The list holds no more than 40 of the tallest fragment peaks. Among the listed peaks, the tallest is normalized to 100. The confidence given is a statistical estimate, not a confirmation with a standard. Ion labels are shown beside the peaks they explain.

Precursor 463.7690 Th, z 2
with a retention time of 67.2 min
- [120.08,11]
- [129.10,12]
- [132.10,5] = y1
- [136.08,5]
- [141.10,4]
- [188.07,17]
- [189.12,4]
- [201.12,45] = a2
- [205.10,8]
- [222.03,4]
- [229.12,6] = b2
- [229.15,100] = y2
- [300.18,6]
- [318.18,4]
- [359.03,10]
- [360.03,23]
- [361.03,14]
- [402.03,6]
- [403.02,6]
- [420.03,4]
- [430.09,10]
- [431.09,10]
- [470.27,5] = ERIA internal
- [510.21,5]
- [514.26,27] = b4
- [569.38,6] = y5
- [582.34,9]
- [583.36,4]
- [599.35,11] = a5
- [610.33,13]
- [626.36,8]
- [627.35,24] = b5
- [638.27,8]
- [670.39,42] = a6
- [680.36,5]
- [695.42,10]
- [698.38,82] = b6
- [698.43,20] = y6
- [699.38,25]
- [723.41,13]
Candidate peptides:
1. DIERIAPL | very strong
Mods: none | Molecular formula: C41H71N11O13 | Calculated monoisotopic mass: 925.5233 Da | Precursor mass error: +0.2 ppm | Share of listed intensity explained: 59% | Bond coverage: 6 of 7 | Order taken from the database: D1-I2

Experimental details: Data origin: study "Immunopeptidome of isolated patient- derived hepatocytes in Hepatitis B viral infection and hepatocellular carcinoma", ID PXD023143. The sample material stems from Homo sapiens. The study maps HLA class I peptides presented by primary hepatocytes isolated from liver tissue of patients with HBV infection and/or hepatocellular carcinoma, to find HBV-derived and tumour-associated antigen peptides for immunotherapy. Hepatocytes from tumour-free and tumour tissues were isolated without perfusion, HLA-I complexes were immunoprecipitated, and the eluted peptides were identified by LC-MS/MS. Conditions of this sample: extract: HLA-I bound peptides (immunoprecipitation). The peptides went into the measurement without being digested by a protease. For these measurements the instrument was Orbitrap Fusion Lumos and fragmentation was done by HCD.